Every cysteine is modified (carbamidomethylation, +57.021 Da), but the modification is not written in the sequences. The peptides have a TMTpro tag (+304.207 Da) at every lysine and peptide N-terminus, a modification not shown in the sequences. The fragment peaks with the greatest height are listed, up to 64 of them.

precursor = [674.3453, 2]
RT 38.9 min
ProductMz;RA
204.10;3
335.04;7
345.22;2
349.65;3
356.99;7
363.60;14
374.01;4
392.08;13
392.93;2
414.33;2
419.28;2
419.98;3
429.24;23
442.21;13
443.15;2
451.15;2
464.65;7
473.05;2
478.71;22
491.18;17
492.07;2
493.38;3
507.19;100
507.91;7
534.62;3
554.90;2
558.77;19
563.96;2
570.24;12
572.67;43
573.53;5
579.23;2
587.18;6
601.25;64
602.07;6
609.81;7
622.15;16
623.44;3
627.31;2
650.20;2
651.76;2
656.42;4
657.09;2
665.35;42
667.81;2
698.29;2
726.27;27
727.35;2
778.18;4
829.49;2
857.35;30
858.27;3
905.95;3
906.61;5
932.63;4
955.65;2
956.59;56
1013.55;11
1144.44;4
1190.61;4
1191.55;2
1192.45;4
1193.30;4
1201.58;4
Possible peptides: {"HQGVMVGMGQ": "very strong, 99%"}
Modified residues: only the fixed ones | Formula: C50[13C]7H95N15[15N]2O16S2 | Calculated monoisotopic mass: 1346.6760 Da | Error: +0.1 ppm | Intensity explained: 78% | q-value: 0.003 | Neutral mass: 1346.676 Da | Cleavage: one end was not made by the enzyme | Residues the ladder does not order: none
Labelled peaks: y(2)+ (204.10); y(3)+ (335.04); y(4)-H2O+ (374.01); y(4)+ (392.08); y(4)+ 13C (392.93); a(1)+ (414.33); b(5)++ (429.24); b(1)+ (442.21); b(1)+ 13C (443.15); b(6)++ (478.71); y(5)+ (491.18); y(5)+ 13C (492.07); b(7)++ (507.19); b(2)+ (570.24); b(8)++ (572.67); b(9)++ (601.25); y(6)+ (622.15); b(3)+ (627.31); precursor-H2O++ (665.35); a(4)+ (698.29); b(4)+ (726.27); b(4)+ 13C (727.35); y(8)+ (778.18); b(5)+ (857.35); b(5)+ 13C (858.27); b(6)+ (956.59); b(7)+ (1013.55); b(8)+ (1144.44); b(9)+ (1201.58)

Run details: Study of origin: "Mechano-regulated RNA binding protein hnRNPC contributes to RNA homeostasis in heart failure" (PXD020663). Source species: Homo sapiens. Digestion of the proteins employed trypsin. Instrument: Orbitrap Fusion Lumos, CID. Fragment masses are of low resolution, good to about 0.5 m/z.